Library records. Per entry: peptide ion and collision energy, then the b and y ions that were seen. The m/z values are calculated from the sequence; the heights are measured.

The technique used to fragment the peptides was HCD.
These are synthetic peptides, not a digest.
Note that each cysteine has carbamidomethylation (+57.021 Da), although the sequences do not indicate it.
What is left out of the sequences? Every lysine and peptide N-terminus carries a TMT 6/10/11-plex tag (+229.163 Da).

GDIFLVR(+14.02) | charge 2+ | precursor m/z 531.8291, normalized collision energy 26
{"mz": 189.135, "int": 999} y1+
{"mz": 287.192, "int": 30} b1+
{"mz": 402.219, "int": 509} b2+
{"mz": 515.303, "int": 160} b3+
{"mz": 548.355, "int": 60} y4+
{"mz": 661.440, "int": 340} y5+
{"mz": 662.371, "int": 250} b4+
{"mz": 775.455, "int": 529} b5+
{"mz": 776.466, "int": 240} y6+
{"mz": 874.524, "int": 589} b6+

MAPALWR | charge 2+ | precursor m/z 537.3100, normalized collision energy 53
{"mz": 175.119, "int": 839} y1+
{"mz": 361.211, "int": 889} b1+
{"mz": 432.248, "int": 999} b2+
{"mz": 474.282, "int": 20} y3+
{"mz": 529.301, "int": 210} b3+
{"mz": 545.319, "int": 30} y4+
{"mz": 600.338, "int": 260} b4+
{"mz": 642.372, "int": 50} y5+
{"mz": 713.422, "int": 40} b5+

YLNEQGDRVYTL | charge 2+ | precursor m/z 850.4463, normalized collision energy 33
{"mz": 233.150, "int": 220} y2+
{"mz": 393.234, "int": 789} b1+
{"mz": 506.318, "int": 440} b2+
{"mz": 603.309, "int": 729} b8++
{"mz": 620.361, "int": 270} b3+
{"mz": 651.382, "int": 999} y5+
{"mz": 652.843, "int": 250} b9++
{"mz": 734.375, "int": 490} b10++
{"mz": 749.403, "int": 529} b4+
{"mz": 766.409, "int": 80} y6+
{"mz": 784.899, "int": 470} b11++
{"mz": 823.431, "int": 180} y7+
{"mz": 877.462, "int": 260} b5+
{"mz": 934.483, "int": 130} b6+
{"mz": 951.489, "int": 370} y8+
{"mz": 1049.510, "int": 599} b7+
{"mz": 1080.532, "int": 140} y9+
{"mz": 1194.575, "int": 380} y10+
{"mz": 1307.659, "int": 460} y11+

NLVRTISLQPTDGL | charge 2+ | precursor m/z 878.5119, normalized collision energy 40
{"mz": 132.102, "int": 270} y1+
{"mz": 189.123, "int": 360} y2+
{"mz": 304.150, "int": 230} y3+
{"mz": 344.213, "int": 799} b1+
{"mz": 405.198, "int": 440} y4+
{"mz": 457.297, "int": 769} b2+
{"mz": 502.251, "int": 549} y5+
{"mz": 507.319, "int": 649} b7++
{"mz": 556.366, "int": 799} b3+
{"mz": 563.861, "int": 410} b8++
{"mz": 627.890, "int": 999} b9++
{"mz": 676.417, "int": 160} b10++
{"mz": 712.467, "int": 180} b4+
{"mz": 784.454, "int": 230} b12++
{"mz": 1013.630, "int": 320} b7+
{"mz": 1126.715, "int": 420} b8+
{"mz": 1254.773, "int": 529} b9+
{"mz": 1412.811, "int": 160} y13+

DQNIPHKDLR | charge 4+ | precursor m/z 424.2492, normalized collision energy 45
{"mz": 175.119, "int": 470} y1+
{"mz": 288.203, "int": 999} y2+
{"mz": 299.854, "int": 20} y5+++
{"mz": 345.197, "int": 909} b1+
{"mz": 380.748, "int": 20} y4++
{"mz": 403.230, "int": 40} y3+
{"mz": 449.277, "int": 60} y5++
{"mz": 473.256, "int": 809} b2+
{"mz": 497.803, "int": 80} y6++
{"mz": 587.299, "int": 569} b3+
{"mz": 611.367, "int": 30} y8++
{"mz": 897.547, "int": 10} y5+

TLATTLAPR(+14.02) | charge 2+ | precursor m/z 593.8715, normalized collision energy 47
{"mz": 189.135, "int": 999} y1+
{"mz": 286.187, "int": 420} y2+
{"mz": 331.218, "int": 959} b1+
{"mz": 357.224, "int": 150} y3+
{"mz": 444.302, "int": 739} b2+
{"mz": 470.309, "int": 110} y4+
{"mz": 515.339, "int": 839} b3+
{"mz": 571.356, "int": 170} y5+
{"mz": 616.387, "int": 969} b4+
{"mz": 672.404, "int": 110} y6+
{"mz": 717.434, "int": 929} b5+
{"mz": 743.441, "int": 190} y7+
{"mz": 830.518, "int": 180} b6+
{"mz": 856.525, "int": 140} y8+
{"mz": 901.556, "int": 70} b7+

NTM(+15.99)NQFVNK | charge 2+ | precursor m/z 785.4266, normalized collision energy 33
{"mz": 344.213, "int": 749} b1+
{"mz": 376.276, "int": 869} y1+
{"mz": 445.261, "int": 569} b2+
{"mz": 490.319, "int": 999} y2+
{"mz": 589.387, "int": 629} y3+
{"mz": 592.296, "int": 220} b3+
{"mz": 736.456, "int": 529} y4+
{"mz": 834.398, "int": 390} b5+
{"mz": 978.557, "int": 280} y6+
{"mz": 981.466, "int": 180} b6+
{"mz": 1080.535, "int": 240} b7+
{"mz": 1194.578, "int": 180} b8+
{"mz": 1226.640, "int": 190} y8+

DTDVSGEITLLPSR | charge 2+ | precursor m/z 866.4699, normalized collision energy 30
{"mz": 175.119, "int": 150} y1+
{"mz": 262.151, "int": 20} y2+
{"mz": 345.197, "int": 360} b1+
{"mz": 359.204, "int": 410} y3+
{"mz": 446.245, "int": 120} b2+
{"mz": 472.288, "int": 140} y4+
{"mz": 561.272, "int": 999} b3+
{"mz": 585.372, "int": 60} y5+
{"mz": 660.340, "int": 230} b4+
{"mz": 686.420, "int": 90} y6+
{"mz": 747.372, "int": 120} b5+
{"mz": 799.504, "int": 240} y7+
{"mz": 804.394, "int": 70} b6+
{"mz": 928.546, "int": 40} y8+
{"mz": 933.436, "int": 330} b7+
{"mz": 985.568, "int": 120} y9+
{"mz": 1046.520, "int": 150} b8+
{"mz": 1072.600, "int": 250} y10+
{"mz": 1147.568, "int": 140} b9+
{"mz": 1171.668, "int": 480} y11+
{"mz": 1260.652, "int": 140} b10+
{"mz": 1286.695, "int": 100} y12+
{"mz": 1373.736, "int": 190} b11+
{"mz": 1387.743, "int": 170} y13+
{"mz": 1557.821, "int": 40} b13+

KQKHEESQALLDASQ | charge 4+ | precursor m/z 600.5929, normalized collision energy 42
{"mz": 147.076, "int": 430} y1+
{"mz": 234.108, "int": 210} y2+
{"mz": 294.218, "int": 30} b1++
{"mz": 358.247, "int": 20} b2++
{"mz": 403.939, "int": 50} b4+++
{"mz": 446.954, "int": 110} b5+++
{"mz": 489.968, "int": 180} b6+++
{"mz": 518.978, "int": 190} b7+++
{"mz": 536.876, "int": 40} b3++
{"mz": 561.665, "int": 999} b8+++
{"mz": 585.344, "int": 849} b9+++
{"mz": 587.428, "int": 20} b1+
{"mz": 605.405, "int": 50} b4++
{"mz": 623.038, "int": 130} b10+++
{"mz": 660.733, "int": 20} b11+++
{"mz": 669.927, "int": 40} b5++
{"mz": 699.075, "int": 100} b12+++
{"mz": 734.448, "int": 70} b6++
{"mz": 777.964, "int": 70} b7++
{"mz": 841.993, "int": 210} b8++
{"mz": 877.512, "int": 180} b9++
{"mz": 934.054, "int": 50} b10++
{"mz": 1048.109, "int": 20} b12++

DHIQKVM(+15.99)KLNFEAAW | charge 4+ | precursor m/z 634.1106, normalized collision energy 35
{"mz": 205.097, "int": 999} y1+
{"mz": 241.632, "int": 40} b2++
{"mz": 276.134, "int": 350} y2+
{"mz": 298.174, "int": 20} b3++
{"mz": 345.197, "int": 190} b1+
{"mz": 347.171, "int": 10} y3+
{"mz": 360.890, "int": 120} b5+++
{"mz": 362.203, "int": 70} b4++
{"mz": 393.913, "int": 90} b6+++
{"mz": 442.925, "int": 40} b7+++
{"mz": 482.256, "int": 220} b2+
{"mz": 540.832, "int": 160} b5++
{"mz": 562.011, "int": 90} b8+++
{"mz": 590.366, "int": 100} b6++
{"mz": 595.340, "int": 60} b3+
{"mz": 599.706, "int": 90} b9+++
{"mz": 637.720, "int": 210} b10+++
{"mz": 663.884, "int": 10} b7++
{"mz": 686.743, "int": 130} b11+++
{"mz": 729.757, "int": 639} b12+++
{"mz": 730.415, "int": 559} y14+++
{"mz": 753.436, "int": 509} b13+++
{"mz": 777.115, "int": 210} b14+++

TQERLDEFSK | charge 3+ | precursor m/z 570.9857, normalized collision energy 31
{"mz": 331.218, "int": 30} b1+
{"mz": 372.714, "int": 110} b4++
{"mz": 376.276, "int": 60} y1+
{"mz": 429.256, "int": 20} b5++
{"mz": 459.276, "int": 40} b2+
{"mz": 463.308, "int": 200} y2+
{"mz": 486.769, "int": 999} b6++
{"mz": 551.291, "int": 250} b7++
{"mz": 562.319, "int": 150} y7++
{"mz": 588.319, "int": 80} b3+
{"mz": 610.376, "int": 230} y3+
{"mz": 624.825, "int": 40} b8++
{"mz": 626.840, "int": 20} y8++
{"mz": 668.341, "int": 30} b9++
{"mz": 690.870, "int": 40} y9++
{"mz": 739.419, "int": 400} y4+
{"mz": 854.446, "int": 60} y5+
{"mz": 967.530, "int": 40} y6+
{"mz": 972.531, "int": 20} b6+

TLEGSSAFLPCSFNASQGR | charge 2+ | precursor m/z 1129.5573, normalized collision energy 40
{"mz": 175.119, "int": 300} y1+
{"mz": 232.140, "int": 130} y2+
{"mz": 331.218, "int": 999} b1+
{"mz": 360.199, "int": 100} y3+
{"mz": 444.302, "int": 420} b2+
{"mz": 447.231, "int": 150} y4+
{"mz": 518.268, "int": 180} y5+
{"mz": 573.345, "int": 500} b3+
{"mz": 630.366, "int": 210} b4+
{"mz": 632.311, "int": 70} y6+
{"mz": 717.398, "int": 280} b5+
{"mz": 779.379, "int": 70} y7+
{"mz": 804.430, "int": 420} b6+
{"mz": 866.411, "int": 120} y8+
{"mz": 875.467, "int": 599} b7+
{"mz": 1022.536, "int": 480} b8+
{"mz": 1026.442, "int": 50} y9+
{"mz": 1123.495, "int": 400} y10+
{"mz": 1135.620, "int": 220} b9+
{"mz": 1236.579, "int": 90} y11+
{"mz": 1383.647, "int": 60} y12+
{"mz": 1454.685, "int": 40} y13+
{"mz": 1541.717, "int": 20} y14+
{"mz": 1685.770, "int": 40} y16+

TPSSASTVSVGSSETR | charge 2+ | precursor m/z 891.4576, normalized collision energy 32
{"mz": 175.119, "int": 110} y1+
{"mz": 276.167, "int": 280} y2+
{"mz": 331.218, "int": 889} b1+
{"mz": 405.209, "int": 10} y3+
{"mz": 492.241, "int": 10} y4+
{"mz": 515.303, "int": 50} b3+
{"mz": 579.273, "int": 20} y5+
{"mz": 602.335, "int": 60} b4+
{"mz": 636.295, "int": 90} y6+
{"mz": 673.372, "int": 70} b5+
{"mz": 726.352, "int": 100} y15++
{"mz": 735.363, "int": 50} y7+
{"mz": 760.404, "int": 50} b6+
{"mz": 822.395, "int": 140} y8+
{"mz": 861.452, "int": 80} b7+
{"mz": 921.464, "int": 70} y9+
{"mz": 960.520, "int": 120} b8+
{"mz": 1022.511, "int": 60} y10+
{"mz": 1047.552, "int": 80} b9+
{"mz": 1109.543, "int": 100} y11+
{"mz": 1146.620, "int": 50} b10+
{"mz": 1180.580, "int": 80} y12+
{"mz": 1203.642, "int": 30} b11+
{"mz": 1267.612, "int": 80} y13+
{"mz": 1290.674, "int": 30} b12+
{"mz": 1354.645, "int": 50} y14+
{"mz": 1451.697, "int": 999} y15+
{"mz": 1506.749, "int": 90} b14+
{"mz": 1607.796, "int": 50} b15+